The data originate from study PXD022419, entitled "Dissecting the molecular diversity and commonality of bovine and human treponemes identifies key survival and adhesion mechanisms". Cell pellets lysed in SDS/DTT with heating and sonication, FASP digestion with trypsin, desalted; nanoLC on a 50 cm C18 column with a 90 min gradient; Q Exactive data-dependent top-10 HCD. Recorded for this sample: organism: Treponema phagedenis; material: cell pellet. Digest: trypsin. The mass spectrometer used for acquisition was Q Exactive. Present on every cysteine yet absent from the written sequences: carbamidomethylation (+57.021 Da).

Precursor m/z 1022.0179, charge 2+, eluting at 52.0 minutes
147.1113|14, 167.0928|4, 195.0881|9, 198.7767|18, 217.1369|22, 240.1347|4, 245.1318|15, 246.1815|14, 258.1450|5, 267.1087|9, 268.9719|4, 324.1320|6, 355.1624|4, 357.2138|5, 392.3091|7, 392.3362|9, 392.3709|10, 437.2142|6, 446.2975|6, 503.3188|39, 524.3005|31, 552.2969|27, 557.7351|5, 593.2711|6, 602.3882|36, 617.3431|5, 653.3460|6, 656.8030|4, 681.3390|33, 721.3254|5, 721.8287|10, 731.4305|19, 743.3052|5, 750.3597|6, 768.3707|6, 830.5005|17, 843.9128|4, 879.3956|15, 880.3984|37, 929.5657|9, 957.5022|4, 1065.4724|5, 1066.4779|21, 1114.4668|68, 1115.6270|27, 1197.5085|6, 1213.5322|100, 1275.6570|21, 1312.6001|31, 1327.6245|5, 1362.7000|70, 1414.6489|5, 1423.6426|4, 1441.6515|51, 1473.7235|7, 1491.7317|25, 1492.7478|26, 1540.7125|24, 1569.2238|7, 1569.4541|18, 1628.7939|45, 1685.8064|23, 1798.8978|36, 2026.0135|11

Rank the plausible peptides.
* MILGHESCGEVVEVGSLVK - 99%

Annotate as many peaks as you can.
y1 +K: 147.1113
y2 +V: 246.1815
y4 +SL: 446.2975
y5 +G: 503.3188
y6 +V: 602.3882
y7 +E: 731.4305
y8 +V: 830.5005
y9 +V: 929.5657
y11 +GE: 1115.6270
y12 +C: 1275.6570
y13 +S: 1362.7000
y14 +E: 1491.7317
y15 +H: 1628.7939
y16 +G: 1685.8064
y17 +L: 1798.8978
b2 +MI: 245.1318
b5 +LGH: 552.2969
b6 +E: 681.3390
b7 +S: 768.3707
b10 +CGE: 1114.4668
b10^2: 557.7351
b11 +V: 1213.5322
b12 +V: 1312.6001
b12^2: 656.8030
b13 +E: 1441.6515
b13^2: 721.3254
b14 +V: 1540.7125
y14-H2O: 1473.7235
b7-H2O: 750.3597
b13-H2O: 1423.6426
a2: 217.1369
a5: 524.3005
a6: 653.3460
internal GH-CO: 167.0928
internal GH: 195.0881
internal GSL-H2O: 240.1347
internal GSL: 258.1450
internal HE: 267.1087
internal GHE: 324.1320
internal VGSL: 357.2138
internal LGHE: 437.2142
y14+i: 1492.7478

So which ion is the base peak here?
m/z 1213.5322 = b11; the first 11 residues (MILGHESCGEV), charge 1+.

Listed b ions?
b2, b5, b6, b7, b10, b11, b12, b13 and b14.

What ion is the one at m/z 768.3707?
Peak m/z 768.3707 -> b7: the first 7 residues (MILGHES), charge 1+.

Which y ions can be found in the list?
y1, y2, y4, y5, y6, y7, y8, y9, y11, y12, y13, y14, y15, y16 and y17.